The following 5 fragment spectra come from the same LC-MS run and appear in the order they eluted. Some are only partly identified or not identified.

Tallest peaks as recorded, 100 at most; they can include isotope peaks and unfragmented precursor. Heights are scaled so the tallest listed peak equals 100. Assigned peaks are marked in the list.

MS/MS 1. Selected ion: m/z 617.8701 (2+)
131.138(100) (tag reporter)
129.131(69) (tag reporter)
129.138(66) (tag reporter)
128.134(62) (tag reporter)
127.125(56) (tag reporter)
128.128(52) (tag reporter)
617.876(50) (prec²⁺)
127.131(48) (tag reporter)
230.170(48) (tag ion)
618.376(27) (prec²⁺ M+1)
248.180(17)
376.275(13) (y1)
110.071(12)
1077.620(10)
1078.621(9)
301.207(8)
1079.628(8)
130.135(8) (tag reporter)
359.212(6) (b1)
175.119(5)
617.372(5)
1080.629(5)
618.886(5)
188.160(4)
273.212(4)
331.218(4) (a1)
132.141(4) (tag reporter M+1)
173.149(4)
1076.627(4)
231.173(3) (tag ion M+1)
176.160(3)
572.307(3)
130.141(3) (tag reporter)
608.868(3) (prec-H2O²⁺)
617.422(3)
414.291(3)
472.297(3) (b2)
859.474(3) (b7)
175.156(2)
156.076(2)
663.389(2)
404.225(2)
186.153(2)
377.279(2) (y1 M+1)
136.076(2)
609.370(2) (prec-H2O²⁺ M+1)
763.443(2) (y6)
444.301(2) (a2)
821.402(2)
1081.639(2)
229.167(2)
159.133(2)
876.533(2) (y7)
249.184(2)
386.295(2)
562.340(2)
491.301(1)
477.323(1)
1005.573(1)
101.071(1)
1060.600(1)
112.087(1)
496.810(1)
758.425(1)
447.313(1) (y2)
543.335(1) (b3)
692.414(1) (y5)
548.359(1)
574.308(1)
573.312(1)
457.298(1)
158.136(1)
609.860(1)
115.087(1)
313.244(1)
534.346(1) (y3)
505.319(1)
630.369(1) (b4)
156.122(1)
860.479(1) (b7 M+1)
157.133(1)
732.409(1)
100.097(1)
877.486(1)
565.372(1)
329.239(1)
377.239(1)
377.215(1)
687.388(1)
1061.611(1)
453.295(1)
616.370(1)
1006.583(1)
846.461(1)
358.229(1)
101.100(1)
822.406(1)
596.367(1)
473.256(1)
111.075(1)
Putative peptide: [TMT6plex]-ELASASAK[TMT6plex] [0.95]
Neutral mass: 1233.726 Da

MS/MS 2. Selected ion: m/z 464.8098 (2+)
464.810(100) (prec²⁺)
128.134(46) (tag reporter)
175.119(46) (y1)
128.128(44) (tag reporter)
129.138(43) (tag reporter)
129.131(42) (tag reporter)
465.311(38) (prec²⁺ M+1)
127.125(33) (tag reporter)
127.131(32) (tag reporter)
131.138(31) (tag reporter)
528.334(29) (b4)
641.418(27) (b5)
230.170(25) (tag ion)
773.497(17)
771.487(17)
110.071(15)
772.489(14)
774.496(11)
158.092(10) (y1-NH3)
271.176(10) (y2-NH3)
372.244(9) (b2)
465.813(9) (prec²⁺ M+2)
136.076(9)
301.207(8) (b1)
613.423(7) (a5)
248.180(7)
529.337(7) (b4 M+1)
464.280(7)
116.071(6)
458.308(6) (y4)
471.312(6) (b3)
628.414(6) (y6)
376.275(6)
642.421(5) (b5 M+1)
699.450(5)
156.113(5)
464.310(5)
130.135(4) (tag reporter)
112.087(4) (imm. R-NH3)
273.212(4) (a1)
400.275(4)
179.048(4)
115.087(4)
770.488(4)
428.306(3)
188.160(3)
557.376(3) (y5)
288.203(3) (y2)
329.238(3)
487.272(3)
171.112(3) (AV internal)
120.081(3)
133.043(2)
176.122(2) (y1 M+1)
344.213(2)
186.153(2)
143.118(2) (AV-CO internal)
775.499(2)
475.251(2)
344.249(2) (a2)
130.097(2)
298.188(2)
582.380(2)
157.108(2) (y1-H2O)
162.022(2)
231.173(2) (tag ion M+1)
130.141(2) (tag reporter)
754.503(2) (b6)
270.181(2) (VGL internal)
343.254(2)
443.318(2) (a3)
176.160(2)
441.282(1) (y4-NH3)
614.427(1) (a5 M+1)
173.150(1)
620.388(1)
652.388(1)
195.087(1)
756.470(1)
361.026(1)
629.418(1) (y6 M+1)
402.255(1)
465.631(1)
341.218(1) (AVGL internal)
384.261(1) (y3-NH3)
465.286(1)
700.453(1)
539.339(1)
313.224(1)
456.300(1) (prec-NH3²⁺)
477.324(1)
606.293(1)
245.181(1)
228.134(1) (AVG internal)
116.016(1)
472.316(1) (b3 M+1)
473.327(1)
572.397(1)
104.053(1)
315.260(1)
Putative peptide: [TMT6plex]-AAVGLIR [0.75]
Neutral mass: 927.605 Da

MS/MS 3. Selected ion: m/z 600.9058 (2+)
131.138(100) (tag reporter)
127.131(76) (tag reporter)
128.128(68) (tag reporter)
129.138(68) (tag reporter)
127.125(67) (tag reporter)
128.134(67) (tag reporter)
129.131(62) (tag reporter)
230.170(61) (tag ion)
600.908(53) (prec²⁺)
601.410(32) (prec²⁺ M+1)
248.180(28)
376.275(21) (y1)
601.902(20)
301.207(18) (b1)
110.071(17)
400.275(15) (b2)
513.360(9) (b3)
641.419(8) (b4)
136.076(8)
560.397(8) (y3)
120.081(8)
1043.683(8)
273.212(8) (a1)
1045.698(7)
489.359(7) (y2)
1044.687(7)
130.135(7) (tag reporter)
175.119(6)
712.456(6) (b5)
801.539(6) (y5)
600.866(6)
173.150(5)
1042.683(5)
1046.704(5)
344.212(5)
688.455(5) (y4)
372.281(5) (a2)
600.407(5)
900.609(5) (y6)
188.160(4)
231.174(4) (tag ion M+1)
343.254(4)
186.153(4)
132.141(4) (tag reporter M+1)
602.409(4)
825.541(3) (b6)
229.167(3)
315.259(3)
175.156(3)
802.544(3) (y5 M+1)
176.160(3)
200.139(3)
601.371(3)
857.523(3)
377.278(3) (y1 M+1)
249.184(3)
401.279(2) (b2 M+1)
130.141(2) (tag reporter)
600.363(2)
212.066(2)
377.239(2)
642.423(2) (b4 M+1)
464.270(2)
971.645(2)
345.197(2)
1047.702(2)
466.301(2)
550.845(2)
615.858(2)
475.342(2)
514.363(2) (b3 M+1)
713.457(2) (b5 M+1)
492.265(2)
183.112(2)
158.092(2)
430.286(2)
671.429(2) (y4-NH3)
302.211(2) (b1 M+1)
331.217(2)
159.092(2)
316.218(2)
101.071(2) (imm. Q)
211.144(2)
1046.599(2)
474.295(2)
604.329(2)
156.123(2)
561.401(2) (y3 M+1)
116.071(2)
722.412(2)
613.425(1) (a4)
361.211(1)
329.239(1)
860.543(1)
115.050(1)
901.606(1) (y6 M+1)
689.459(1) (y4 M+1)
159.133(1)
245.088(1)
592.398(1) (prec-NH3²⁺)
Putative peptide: [TMT6plex]-AVLQALK[TMT6plex] [0.85]
Neutral mass: 1199.797 Da

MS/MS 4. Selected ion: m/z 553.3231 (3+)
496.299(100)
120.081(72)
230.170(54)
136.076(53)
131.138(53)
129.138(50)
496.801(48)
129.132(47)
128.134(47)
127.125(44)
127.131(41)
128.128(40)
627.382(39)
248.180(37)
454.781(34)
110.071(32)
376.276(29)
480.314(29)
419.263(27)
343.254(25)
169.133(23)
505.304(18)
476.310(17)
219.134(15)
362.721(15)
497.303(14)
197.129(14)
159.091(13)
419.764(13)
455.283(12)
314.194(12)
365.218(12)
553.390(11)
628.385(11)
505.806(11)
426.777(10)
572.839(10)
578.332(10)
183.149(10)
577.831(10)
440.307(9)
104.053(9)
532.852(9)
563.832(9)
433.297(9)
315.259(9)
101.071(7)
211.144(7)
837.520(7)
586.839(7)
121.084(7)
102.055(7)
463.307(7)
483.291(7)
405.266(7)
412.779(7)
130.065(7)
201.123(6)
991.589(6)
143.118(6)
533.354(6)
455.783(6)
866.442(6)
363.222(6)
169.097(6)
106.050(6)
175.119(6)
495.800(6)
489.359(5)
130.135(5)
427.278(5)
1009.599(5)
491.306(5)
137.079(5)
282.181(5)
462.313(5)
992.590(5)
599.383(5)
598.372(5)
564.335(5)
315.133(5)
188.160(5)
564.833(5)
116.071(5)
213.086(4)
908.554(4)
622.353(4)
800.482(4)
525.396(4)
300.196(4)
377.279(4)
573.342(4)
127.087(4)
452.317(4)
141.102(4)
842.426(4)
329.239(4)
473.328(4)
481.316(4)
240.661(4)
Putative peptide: unassigned
Neutral mass: 1656.947 Da

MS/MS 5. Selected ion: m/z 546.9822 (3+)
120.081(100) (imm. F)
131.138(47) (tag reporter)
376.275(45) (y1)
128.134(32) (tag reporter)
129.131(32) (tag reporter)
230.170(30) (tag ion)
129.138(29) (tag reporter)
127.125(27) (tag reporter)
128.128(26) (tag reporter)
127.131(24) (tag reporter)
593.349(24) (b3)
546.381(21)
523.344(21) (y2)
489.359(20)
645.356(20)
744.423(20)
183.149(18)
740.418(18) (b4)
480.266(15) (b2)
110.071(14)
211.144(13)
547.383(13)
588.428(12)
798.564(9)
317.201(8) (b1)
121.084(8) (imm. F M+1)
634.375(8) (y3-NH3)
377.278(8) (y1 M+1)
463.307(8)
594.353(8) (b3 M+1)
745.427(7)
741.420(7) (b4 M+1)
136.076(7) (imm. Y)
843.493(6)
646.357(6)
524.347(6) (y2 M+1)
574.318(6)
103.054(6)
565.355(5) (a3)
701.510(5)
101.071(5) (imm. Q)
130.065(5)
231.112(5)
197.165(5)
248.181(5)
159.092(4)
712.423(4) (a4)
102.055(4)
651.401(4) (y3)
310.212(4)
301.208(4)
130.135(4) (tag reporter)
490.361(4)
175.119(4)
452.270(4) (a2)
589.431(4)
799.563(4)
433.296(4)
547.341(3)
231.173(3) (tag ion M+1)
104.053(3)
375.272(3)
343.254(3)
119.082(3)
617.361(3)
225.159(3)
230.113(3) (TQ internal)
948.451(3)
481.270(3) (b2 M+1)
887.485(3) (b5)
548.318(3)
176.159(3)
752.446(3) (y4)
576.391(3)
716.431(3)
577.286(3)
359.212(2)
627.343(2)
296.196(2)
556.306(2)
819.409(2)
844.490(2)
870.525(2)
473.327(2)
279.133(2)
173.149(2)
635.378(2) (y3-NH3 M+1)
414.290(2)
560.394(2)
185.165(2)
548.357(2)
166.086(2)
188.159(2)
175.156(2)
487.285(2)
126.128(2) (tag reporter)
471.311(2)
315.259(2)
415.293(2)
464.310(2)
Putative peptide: [TMT6plex]-SYLFFTQFK[TMT6plex] [0.98]
Neutral mass: 1637.925 Da
Probable co-eluting peptide: [TMT6plex]-AWSAVVPLVIK[TMT6plex] (3+), giving 487.29 -> b2, 489.36 -> y2, 574.32 -> b3, 588.43 -> y3, 645.36 -> b4, 701.51 -> y4, 744.42 -> b5, 798.56 -> y5, 843.49 -> b6

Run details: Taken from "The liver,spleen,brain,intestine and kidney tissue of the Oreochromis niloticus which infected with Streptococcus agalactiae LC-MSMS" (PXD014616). This sample is of Oreochromis niloticus niloticus origin. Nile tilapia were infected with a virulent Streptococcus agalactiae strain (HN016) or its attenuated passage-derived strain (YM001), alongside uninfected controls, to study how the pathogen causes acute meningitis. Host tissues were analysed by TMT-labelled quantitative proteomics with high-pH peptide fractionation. The sample: fraction: 10. Peptides were generated by digestion with trypsin. Acquired on Q Exactive with HCD.